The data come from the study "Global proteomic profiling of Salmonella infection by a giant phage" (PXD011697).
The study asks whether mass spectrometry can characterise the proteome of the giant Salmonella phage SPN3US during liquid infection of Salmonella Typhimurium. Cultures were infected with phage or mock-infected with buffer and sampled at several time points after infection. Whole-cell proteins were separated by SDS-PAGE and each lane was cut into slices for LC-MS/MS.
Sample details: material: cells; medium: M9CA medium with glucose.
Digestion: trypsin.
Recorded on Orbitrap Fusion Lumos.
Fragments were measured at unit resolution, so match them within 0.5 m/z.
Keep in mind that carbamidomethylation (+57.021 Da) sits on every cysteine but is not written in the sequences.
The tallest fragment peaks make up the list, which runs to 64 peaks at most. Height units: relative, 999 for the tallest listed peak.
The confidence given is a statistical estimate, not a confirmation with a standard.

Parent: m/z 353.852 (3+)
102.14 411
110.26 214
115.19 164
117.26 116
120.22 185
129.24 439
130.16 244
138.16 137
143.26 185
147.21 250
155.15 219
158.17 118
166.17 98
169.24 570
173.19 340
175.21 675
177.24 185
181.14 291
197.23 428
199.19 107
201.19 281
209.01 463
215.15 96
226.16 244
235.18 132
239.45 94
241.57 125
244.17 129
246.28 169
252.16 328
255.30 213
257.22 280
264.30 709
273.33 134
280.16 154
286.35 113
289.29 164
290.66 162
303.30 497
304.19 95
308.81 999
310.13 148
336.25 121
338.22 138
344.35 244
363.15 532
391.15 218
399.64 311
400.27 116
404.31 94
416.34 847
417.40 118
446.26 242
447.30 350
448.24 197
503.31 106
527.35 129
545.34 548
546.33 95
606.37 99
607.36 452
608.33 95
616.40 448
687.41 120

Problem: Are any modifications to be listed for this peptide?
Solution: None.

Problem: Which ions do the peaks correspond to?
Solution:
  175.21 y1+
  303.30 y2+
  416.34 y3+
  545.34 y4+
  273.33 y4++
  616.40 y5+
  308.81 y5++
  687.41 y6+
  344.35 y6++
  244.17 b2+
  158.17 y1-NH3+
  226.16 b2-H2O+
  102.14 a1+
  417.40 y3+ 13C
  546.33 y4+ 13C

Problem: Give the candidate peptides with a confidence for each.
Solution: ENEAAELKR - 99%

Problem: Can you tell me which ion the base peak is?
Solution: At m/z 308.81 the ion is y5++, which denotes the last 5 residues (AELKR), charge 2+.

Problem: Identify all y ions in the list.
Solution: y1, y2, y3, y4, y5 and y6.

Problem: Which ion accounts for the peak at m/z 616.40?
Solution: That's y5+ at m/z 616.40, in other words the last 5 residues (AELKR), charge 1+.

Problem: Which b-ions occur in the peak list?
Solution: b2.